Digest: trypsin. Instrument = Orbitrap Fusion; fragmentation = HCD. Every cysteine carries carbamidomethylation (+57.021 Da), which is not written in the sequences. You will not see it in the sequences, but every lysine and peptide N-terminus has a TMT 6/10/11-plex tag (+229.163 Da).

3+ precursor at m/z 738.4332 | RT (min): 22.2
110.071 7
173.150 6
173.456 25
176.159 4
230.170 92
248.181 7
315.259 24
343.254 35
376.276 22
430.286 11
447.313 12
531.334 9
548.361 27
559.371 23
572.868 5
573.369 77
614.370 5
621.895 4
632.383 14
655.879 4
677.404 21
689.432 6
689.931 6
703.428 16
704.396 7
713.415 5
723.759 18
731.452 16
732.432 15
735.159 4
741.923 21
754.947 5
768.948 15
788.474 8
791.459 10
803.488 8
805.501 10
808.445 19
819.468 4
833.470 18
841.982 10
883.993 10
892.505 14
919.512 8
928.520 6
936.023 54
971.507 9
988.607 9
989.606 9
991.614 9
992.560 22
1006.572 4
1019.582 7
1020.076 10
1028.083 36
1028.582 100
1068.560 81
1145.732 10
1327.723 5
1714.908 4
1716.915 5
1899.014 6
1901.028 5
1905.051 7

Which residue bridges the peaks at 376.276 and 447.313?
Gap: 71.037 | Match: alanine (A) | Residue mass: 71.037

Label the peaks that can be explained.
230.170: intact tag
315.259: a1
343.254: b1
376.276: y1
430.286: b2
447.313: y2
531.334: b3
548.361: y3
573.369: b7++
614.370: b4-H2O
621.895: b8++
632.383: b4
677.404: y4
703.428: b9++
713.415: y8++
731.452: b5
732.432: precursor-H2O+++
741.923: y9++
768.948: b10++
788.474: b6
791.459: y10++
808.445: y5
833.470: b11++
841.982: y11++
883.993: b12++
892.505: y12++
919.512: b13++
936.023: y13++
971.507: y6
1068.560: y7
1145.732: b7

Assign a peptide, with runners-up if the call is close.
  ISTTVGKPYMETAK (confidence 99%)